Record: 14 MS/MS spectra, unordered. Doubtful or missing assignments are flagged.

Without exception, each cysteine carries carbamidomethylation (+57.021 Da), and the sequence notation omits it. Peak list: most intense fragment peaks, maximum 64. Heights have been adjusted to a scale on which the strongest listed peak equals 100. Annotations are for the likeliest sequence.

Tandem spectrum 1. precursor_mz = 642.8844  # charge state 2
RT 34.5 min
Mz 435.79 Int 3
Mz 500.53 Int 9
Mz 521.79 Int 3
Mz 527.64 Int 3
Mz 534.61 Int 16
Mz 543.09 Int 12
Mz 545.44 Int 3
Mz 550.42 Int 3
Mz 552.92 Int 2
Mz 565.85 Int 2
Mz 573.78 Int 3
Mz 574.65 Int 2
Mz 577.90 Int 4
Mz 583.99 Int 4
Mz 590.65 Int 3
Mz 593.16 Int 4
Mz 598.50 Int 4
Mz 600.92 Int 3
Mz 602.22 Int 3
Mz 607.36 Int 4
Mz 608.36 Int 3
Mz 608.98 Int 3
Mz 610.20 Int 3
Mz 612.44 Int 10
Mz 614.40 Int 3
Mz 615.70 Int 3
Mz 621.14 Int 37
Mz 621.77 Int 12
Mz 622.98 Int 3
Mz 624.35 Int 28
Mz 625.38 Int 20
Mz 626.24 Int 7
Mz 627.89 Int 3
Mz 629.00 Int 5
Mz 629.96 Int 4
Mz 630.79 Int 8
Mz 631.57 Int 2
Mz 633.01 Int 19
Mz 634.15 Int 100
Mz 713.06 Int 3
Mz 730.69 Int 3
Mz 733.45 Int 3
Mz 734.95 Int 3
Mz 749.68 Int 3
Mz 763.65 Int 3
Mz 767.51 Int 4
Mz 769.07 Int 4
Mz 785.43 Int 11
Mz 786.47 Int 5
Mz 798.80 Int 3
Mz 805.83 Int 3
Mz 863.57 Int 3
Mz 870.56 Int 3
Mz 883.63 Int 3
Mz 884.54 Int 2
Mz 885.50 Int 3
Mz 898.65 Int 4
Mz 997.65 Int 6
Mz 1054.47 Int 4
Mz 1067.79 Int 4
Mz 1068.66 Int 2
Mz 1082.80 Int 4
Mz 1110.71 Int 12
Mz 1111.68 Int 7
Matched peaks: y4 500.53, y9^2 543.09, b7 785.43, b8 898.65, b9 997.65, b10 1110.71, y5-NH3 612.44, b7-H2O 767.51, parent-H2O^2 634.15, b7 iso1 786.47, b10 iso1 1111.68
Plausible peptides:
* VTPTRTEIVIR, 90%

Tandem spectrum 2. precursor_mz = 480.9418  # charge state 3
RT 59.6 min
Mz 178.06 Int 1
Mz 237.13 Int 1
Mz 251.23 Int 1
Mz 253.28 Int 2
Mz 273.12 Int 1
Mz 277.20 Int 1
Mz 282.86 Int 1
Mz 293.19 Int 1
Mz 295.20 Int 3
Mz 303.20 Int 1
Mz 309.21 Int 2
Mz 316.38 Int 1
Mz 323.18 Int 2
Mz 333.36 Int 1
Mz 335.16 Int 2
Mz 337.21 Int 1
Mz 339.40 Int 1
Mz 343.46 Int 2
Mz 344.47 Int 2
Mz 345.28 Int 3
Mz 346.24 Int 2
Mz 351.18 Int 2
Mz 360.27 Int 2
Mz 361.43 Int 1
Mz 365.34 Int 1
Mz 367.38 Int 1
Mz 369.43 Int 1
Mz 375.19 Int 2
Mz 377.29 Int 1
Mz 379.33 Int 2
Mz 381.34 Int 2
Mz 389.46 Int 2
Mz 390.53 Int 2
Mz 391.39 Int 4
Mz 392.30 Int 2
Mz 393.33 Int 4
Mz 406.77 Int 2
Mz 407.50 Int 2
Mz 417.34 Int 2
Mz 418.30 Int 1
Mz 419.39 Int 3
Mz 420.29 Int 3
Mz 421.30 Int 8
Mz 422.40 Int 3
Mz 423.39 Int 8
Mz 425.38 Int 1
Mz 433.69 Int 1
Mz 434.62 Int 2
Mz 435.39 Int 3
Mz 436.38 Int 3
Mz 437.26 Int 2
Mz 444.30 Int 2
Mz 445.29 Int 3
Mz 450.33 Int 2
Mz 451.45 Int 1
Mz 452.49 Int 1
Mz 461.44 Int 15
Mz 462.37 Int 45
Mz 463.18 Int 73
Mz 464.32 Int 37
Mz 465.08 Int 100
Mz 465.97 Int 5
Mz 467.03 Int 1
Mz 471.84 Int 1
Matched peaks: no ion series assigned
Plausible peptides: no peptide assigned

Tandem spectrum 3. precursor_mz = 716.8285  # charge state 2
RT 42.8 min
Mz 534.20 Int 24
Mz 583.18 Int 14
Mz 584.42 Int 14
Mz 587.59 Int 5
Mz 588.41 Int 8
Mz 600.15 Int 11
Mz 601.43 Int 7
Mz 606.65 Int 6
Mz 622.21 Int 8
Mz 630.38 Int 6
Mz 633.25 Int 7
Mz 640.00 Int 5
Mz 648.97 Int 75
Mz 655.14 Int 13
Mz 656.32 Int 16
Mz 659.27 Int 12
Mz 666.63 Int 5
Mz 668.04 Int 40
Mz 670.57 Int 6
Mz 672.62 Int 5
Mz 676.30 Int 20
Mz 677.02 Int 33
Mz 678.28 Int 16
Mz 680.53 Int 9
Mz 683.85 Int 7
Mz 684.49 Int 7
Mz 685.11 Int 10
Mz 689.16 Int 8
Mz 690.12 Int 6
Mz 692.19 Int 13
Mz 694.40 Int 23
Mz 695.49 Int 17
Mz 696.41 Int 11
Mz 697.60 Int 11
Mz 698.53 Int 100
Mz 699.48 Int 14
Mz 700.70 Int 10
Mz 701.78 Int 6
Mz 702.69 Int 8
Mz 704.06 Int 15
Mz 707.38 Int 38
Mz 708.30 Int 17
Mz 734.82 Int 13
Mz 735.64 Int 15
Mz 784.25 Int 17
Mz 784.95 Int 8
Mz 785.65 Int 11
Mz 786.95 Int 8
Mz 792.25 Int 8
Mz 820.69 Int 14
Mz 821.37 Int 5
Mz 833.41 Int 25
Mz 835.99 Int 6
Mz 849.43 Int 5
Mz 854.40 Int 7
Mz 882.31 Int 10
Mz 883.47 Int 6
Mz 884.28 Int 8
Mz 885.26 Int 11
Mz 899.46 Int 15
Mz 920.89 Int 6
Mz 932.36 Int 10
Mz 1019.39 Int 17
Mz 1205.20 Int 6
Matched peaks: no ion series assigned
Plausible peptides: unassigned

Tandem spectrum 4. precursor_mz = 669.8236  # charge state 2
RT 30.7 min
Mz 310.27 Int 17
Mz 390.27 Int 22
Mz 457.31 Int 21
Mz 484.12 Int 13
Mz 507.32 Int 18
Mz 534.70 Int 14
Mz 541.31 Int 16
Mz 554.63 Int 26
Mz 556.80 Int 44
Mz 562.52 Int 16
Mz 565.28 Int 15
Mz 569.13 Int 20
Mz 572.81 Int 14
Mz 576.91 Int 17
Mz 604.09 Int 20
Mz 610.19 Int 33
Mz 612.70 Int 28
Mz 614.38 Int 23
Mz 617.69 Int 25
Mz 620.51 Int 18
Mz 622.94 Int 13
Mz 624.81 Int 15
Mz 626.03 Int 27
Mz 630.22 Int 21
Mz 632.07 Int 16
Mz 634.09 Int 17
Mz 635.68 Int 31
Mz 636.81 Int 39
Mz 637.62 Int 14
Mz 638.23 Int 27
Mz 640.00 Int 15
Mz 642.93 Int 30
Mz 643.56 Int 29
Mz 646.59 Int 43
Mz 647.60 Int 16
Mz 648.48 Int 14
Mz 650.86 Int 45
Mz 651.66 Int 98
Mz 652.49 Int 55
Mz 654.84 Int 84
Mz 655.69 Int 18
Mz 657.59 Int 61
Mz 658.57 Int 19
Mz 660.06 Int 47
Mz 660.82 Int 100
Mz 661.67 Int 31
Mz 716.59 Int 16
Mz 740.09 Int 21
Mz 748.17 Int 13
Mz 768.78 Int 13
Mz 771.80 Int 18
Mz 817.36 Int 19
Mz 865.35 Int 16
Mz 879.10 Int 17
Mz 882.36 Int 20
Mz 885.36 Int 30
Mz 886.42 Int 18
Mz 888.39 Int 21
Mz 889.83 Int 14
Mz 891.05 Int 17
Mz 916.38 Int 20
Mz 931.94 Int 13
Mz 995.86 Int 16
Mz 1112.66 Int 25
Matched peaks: no ion series assigned
Plausible peptides: not identified

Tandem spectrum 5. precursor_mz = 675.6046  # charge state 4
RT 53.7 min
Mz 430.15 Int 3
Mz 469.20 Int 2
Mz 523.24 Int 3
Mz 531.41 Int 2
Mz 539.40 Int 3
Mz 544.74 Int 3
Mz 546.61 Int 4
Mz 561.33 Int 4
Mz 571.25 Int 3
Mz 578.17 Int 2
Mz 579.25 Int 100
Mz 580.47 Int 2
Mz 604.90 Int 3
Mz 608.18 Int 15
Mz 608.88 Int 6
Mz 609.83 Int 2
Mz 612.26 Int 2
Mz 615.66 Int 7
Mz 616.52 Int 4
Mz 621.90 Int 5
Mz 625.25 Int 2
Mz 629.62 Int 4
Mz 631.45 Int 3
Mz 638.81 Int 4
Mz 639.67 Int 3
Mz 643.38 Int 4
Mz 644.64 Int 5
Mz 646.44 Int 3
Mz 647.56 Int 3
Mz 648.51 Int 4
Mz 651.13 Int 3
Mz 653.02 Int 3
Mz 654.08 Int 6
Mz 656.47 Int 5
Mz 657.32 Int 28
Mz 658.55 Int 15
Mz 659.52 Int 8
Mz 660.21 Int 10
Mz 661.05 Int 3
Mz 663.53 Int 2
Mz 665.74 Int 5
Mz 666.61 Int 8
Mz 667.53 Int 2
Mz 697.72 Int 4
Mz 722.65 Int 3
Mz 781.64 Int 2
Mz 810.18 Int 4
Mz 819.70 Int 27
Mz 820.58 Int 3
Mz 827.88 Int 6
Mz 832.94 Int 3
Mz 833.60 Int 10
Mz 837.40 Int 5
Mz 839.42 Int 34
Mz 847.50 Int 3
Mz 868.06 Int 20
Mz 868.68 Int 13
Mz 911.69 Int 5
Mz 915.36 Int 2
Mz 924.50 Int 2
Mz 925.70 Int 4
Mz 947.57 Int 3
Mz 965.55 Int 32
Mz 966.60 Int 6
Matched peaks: y14^2 819.70, y15^2 868.06, y15^3 579.25, y17^3 660.21, y22^3 839.42, b8 837.40, b9 965.55, b9 iso1 966.60
Plausible peptides:
* AIAEHTVDQPPM[Oxidation]GESLLHLWILGR, 80%

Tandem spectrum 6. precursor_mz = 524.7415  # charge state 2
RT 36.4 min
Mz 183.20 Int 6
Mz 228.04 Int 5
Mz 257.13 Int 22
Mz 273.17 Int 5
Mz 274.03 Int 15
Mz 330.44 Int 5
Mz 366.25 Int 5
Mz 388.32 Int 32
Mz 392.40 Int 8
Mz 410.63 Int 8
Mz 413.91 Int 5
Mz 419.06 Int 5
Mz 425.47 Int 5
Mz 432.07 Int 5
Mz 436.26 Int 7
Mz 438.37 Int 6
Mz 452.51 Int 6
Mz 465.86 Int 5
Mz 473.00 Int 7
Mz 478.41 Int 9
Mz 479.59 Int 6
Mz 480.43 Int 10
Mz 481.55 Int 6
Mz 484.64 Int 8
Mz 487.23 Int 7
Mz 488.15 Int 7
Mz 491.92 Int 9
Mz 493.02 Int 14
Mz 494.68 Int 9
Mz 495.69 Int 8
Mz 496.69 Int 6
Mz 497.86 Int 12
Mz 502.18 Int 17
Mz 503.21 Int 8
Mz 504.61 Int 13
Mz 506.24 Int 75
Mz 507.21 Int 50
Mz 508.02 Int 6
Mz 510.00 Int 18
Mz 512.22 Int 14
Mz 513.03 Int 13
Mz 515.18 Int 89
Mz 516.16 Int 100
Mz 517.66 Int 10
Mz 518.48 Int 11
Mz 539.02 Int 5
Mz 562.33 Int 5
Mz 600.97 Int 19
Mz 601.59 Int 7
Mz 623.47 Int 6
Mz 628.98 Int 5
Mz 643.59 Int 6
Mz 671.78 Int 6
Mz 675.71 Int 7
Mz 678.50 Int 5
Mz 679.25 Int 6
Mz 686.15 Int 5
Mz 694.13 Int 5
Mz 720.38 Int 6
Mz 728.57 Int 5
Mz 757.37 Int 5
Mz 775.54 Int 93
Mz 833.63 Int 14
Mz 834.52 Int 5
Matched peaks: no ion series assigned
Plausible peptides: no peptide assigned

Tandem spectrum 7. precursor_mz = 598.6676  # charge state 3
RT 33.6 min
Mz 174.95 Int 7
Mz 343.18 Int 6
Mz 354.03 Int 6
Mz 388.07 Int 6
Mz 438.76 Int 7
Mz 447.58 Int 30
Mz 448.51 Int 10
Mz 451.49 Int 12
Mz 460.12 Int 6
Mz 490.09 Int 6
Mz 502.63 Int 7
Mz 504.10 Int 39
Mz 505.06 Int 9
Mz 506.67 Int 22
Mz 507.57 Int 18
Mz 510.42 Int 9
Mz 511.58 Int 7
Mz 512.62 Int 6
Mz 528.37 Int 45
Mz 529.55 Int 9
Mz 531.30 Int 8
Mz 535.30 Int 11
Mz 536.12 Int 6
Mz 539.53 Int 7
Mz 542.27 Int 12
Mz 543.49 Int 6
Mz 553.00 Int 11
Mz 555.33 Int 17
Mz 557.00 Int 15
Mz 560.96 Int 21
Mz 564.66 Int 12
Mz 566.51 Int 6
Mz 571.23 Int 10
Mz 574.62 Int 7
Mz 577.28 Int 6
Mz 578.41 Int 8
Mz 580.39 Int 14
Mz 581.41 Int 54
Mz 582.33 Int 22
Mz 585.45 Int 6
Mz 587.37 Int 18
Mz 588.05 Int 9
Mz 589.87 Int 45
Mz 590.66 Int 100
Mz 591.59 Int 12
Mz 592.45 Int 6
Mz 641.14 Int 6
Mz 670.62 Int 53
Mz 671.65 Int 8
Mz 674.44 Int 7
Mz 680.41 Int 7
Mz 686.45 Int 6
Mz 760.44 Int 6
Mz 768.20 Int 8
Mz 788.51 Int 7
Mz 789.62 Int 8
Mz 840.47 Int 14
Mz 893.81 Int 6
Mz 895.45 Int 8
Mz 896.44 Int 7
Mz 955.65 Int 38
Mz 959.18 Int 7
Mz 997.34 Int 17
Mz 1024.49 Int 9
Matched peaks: no ion series assigned
Plausible peptides: no reliable match

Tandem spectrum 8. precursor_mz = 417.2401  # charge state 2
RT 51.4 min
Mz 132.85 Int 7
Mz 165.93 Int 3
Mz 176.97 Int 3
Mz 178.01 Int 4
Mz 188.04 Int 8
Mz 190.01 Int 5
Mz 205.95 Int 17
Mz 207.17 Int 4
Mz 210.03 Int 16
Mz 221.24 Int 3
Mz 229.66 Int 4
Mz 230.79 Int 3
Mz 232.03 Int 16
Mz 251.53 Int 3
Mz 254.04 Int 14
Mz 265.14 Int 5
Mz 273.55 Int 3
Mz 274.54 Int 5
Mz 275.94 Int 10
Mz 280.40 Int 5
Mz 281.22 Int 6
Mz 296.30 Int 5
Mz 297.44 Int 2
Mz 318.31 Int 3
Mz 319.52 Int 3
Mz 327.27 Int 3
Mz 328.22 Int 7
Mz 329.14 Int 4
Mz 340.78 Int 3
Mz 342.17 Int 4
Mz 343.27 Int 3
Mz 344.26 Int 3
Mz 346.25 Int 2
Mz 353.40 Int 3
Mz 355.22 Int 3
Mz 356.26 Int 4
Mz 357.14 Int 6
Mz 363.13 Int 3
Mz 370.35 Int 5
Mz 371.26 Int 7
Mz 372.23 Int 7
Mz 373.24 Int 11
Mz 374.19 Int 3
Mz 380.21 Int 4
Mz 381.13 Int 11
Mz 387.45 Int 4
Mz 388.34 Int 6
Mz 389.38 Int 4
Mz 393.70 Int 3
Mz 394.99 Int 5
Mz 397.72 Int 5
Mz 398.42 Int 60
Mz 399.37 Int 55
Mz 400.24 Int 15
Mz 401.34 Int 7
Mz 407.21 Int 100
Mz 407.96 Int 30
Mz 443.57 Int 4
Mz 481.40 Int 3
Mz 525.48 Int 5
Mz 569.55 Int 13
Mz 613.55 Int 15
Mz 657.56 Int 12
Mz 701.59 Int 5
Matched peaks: no ion series assigned
Plausible peptides: no confident match

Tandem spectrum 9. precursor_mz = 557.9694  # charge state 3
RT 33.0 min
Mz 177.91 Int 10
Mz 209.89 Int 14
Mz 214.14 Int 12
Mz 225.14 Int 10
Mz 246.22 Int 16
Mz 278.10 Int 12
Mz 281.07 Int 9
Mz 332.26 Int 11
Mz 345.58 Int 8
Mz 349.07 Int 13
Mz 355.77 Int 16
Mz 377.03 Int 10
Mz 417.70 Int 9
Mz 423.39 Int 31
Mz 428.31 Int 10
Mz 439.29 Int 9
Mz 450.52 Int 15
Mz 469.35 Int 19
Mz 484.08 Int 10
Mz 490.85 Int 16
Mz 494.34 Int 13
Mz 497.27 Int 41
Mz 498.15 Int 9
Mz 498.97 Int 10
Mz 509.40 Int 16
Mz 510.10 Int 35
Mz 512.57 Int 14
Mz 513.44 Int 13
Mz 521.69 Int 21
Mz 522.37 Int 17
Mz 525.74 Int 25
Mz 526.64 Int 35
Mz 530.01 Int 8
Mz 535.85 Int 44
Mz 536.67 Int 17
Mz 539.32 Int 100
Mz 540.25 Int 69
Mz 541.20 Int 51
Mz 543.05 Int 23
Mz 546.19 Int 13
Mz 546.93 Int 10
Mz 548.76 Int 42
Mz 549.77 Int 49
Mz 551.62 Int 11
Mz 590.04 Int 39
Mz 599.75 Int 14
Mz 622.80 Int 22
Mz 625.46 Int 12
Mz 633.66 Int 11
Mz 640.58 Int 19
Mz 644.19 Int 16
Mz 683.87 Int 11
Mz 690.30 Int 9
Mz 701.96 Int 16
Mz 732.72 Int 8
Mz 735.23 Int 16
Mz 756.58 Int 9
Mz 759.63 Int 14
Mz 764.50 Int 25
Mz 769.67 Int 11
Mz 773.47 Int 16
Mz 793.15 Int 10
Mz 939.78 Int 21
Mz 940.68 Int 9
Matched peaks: y3 428.31, y6 769.67, y8^2 469.35, y9^2 525.74, y10^2 590.04, y11^2 625.46, y13^2 764.50, y13^3 510.10, y14^2 793.15, b4 423.39, b7 735.23, b12^2 622.80, b11-H2O^2 549.77
Plausible peptides:
* SGYDAQLPAVNKRPR, 90%

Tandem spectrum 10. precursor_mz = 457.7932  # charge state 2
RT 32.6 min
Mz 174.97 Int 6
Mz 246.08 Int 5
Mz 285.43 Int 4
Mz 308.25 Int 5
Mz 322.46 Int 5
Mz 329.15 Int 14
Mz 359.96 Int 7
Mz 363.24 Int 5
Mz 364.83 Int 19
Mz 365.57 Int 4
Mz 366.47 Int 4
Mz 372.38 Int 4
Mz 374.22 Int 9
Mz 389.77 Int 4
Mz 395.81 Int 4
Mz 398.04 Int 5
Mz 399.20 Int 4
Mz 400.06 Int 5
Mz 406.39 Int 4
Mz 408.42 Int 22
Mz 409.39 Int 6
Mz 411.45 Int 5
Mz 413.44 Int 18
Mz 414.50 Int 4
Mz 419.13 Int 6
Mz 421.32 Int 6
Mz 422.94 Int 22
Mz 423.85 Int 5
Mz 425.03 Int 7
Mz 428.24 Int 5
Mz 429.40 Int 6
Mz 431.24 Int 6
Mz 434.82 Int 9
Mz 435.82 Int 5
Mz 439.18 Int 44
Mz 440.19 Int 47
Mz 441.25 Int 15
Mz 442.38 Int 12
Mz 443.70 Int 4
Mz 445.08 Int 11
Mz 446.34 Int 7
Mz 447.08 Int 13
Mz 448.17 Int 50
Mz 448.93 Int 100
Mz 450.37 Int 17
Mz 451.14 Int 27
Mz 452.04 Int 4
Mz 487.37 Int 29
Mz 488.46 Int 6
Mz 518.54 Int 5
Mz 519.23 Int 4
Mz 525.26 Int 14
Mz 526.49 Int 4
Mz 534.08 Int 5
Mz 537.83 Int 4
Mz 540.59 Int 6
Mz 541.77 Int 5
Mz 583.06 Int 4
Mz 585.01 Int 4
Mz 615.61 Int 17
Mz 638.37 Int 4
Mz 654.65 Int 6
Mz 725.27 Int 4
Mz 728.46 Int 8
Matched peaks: y2 246.08, y3 374.22, y4 487.37, y5 615.61, y6 728.46, y6^2 364.83, y7^2 408.42, b4 428.24, parent-H2O^2 448.93, y4 iso1 488.46
Plausible peptides:
* VSLKLQAR, 95%

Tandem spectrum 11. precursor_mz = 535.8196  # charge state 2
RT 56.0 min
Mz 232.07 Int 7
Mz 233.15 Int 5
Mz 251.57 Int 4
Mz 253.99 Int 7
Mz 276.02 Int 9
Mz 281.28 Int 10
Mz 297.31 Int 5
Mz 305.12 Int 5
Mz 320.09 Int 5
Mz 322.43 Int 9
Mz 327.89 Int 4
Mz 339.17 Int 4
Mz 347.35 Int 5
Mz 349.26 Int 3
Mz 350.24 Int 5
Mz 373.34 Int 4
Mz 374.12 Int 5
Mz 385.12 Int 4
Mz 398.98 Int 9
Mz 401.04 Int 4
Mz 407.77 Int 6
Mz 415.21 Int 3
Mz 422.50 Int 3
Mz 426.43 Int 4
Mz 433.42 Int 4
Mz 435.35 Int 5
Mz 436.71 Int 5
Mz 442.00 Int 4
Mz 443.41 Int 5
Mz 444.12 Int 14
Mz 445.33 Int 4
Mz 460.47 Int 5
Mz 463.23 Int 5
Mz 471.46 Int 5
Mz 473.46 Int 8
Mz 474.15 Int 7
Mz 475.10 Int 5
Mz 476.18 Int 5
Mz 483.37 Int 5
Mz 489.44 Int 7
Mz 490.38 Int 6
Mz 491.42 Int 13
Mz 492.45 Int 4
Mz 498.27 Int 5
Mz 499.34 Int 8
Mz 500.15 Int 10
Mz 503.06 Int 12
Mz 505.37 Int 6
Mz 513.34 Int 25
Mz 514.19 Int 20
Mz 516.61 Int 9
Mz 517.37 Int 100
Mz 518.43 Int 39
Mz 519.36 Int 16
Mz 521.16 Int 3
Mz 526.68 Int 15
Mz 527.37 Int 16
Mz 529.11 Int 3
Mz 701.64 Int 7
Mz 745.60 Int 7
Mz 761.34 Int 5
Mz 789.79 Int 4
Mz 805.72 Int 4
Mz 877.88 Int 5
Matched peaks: no ion series assigned
Plausible peptides: no peptide assigned

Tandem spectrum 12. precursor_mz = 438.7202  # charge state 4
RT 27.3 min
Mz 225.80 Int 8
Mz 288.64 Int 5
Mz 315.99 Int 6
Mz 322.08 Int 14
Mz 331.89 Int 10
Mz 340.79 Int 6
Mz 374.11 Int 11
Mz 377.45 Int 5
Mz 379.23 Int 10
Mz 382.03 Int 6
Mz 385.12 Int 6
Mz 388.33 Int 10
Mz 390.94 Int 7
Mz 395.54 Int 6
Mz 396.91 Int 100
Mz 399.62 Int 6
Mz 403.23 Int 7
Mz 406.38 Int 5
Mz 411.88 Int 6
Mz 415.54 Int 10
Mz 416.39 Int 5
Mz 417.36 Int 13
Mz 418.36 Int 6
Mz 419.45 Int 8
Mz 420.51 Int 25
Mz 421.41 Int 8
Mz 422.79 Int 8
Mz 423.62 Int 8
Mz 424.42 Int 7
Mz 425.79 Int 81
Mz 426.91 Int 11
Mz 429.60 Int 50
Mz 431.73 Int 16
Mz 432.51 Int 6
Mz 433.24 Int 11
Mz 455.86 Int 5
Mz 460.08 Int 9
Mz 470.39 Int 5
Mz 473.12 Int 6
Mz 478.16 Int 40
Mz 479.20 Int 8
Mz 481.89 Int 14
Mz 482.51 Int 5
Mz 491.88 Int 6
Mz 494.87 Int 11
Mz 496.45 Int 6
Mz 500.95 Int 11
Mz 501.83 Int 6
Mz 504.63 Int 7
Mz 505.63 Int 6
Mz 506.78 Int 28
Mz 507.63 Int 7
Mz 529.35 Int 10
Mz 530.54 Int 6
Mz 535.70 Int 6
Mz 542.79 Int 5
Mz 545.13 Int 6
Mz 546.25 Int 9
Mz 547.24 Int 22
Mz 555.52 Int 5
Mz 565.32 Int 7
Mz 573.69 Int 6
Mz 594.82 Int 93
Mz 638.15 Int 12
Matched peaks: y8^2 481.89, y9^2 546.25, y10^2 594.82, y10^3 396.91, y11^2 638.15, y11^3 425.79, b3 322.08, b4 379.23, b5 478.16, b6 565.32, b5-H2O 460.08, b6-H2O 547.24, b10-H2O^2 494.87, b5 iso1 479.20
Plausible peptides:
* SM[Oxidation]SGVSPQSELKSDRK, 95%

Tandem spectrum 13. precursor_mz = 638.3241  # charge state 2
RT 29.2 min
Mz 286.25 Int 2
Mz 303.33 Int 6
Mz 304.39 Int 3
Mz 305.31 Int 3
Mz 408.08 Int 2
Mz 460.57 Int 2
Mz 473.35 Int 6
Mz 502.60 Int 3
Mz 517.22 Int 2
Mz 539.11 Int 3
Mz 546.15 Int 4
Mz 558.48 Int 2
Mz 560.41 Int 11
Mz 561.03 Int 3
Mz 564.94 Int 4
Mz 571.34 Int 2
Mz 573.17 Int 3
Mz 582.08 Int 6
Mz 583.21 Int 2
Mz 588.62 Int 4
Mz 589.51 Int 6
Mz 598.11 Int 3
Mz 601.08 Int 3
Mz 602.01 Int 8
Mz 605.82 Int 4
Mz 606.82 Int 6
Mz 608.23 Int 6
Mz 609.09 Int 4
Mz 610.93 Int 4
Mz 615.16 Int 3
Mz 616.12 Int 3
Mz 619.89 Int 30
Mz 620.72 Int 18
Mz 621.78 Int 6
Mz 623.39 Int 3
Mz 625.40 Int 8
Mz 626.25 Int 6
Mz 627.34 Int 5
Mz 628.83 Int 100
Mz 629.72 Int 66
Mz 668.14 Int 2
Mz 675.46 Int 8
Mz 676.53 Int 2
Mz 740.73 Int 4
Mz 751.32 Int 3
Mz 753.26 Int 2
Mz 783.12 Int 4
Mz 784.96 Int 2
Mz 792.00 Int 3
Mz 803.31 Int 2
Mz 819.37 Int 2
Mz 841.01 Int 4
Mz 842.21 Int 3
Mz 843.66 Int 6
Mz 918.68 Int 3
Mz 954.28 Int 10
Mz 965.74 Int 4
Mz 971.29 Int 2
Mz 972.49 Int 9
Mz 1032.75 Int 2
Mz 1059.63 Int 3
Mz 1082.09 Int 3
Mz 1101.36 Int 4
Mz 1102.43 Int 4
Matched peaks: no ion series assigned
Plausible peptides: unidentified

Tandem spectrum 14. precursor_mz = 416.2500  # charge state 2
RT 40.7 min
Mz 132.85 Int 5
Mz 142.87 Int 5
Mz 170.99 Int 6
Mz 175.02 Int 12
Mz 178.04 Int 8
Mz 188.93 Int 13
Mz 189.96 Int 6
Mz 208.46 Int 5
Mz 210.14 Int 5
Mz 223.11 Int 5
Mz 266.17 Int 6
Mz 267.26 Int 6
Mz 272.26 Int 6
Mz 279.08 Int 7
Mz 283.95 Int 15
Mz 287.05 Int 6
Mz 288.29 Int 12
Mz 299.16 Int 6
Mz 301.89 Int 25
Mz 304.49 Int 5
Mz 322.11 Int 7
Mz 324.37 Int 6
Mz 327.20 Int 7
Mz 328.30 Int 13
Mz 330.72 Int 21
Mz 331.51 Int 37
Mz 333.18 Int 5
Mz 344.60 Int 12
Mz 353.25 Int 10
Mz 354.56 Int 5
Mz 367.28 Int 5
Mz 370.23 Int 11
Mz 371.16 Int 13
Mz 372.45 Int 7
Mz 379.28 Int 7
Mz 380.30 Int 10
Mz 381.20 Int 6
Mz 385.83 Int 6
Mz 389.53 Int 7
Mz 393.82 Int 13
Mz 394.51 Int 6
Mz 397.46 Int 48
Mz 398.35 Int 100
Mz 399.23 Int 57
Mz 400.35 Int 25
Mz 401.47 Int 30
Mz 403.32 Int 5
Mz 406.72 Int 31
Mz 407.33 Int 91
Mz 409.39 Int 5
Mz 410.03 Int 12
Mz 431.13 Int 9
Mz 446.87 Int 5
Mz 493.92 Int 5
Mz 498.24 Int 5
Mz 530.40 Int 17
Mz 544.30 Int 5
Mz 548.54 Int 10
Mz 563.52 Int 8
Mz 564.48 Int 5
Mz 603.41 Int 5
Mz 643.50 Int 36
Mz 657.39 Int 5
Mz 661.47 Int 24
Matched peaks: y1 175.02, y2 288.29, y3 401.47, y4 530.40, y5 643.50, b2 188.93, b4 431.13, b5 544.30, b6 657.39, parent-H2O^2 407.33
Plausible peptides:
* STLELLR, 90%

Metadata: The sample originates from Trypanosoma brucei. The study characterises the Trypanosoma brucei ER-associated mRNA-binding protein ERBP1. Proteins co-purifying with TAP-tagged ERBP1 from bloodstream-form cells were identified by LC-MS in three independent experiments, with TAP-GFP cell lines as control. Tandem affinity purification of TAP-ERBP1 (IgG sepharose, TEV cleavage, calmodulin column, EGTA elution) from bloodstream-form T. brucei; co-purifying proteins analysed by LC-MS on an LTQ Orbitrap; label-free quantification. Recorded for this sample: material: bloodstream-form cells, affinity-purified protein complexes; extract: tandem affinity purification eluate. Digest: trypsin. Instrument: LTQ Orbitrap (fragmentation by CID). Fragment tolerance: 0.5 m/z.